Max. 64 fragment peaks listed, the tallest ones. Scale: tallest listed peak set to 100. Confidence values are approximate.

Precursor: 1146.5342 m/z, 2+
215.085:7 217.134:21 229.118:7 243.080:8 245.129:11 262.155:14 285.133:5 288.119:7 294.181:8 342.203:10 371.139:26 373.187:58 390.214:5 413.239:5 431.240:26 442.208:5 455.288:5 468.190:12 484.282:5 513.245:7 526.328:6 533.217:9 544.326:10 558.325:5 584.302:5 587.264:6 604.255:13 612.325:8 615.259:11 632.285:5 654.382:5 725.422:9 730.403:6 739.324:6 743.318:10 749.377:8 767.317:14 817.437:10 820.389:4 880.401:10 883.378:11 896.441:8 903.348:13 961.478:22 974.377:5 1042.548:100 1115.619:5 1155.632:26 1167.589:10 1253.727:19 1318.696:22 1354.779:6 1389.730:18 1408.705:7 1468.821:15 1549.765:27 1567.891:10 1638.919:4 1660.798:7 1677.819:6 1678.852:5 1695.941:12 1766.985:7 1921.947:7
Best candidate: C[+39.9949]VQPFQC[+57.0215]AYLPQSWIHFK (likely)
Observed mass: 2291.054 Da
Peak labels: a2+ 215.085, int(PF-CO) 217.134, b2+ 243.080, int(PF) 245.129, int(HF) 285.133, y2+ 294.181, b3+ 371.139, int(QPF) 373.187, y3+ 431.240, b4+ 468.190, int(PFQC[+57.0215]) 533.217, y4+ 544.326, int(WIHF) 584.302, a5+ 587.264, int(PFQC[+57.0215]A) 604.255, b5+ 615.259, y5+ 730.403, b6+ 743.318, int(PQSWIH) 749.377, int(PFQC[+57.0215]AY) 767.317, y6+ 817.437, b7+ 903.348, y15++ 961.478, b8+ 974.377, y8+ 1042.548, y9+ 1155.632, y10+ 1318.696, y11+ 1389.730, y12+ 1549.765, y13-NH3+ 1660.798, y13+ 1677.819, y15+ 1921.947

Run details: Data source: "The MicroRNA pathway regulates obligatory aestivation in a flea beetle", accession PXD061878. The sample derives from Psylliodes chrysocephalus. Sample conditions: material: whole body, adult females (pool of 4). The peptides come from proteins digested with trypsin. Acquisition details: instrument Q Exactive, fragmentation HCD.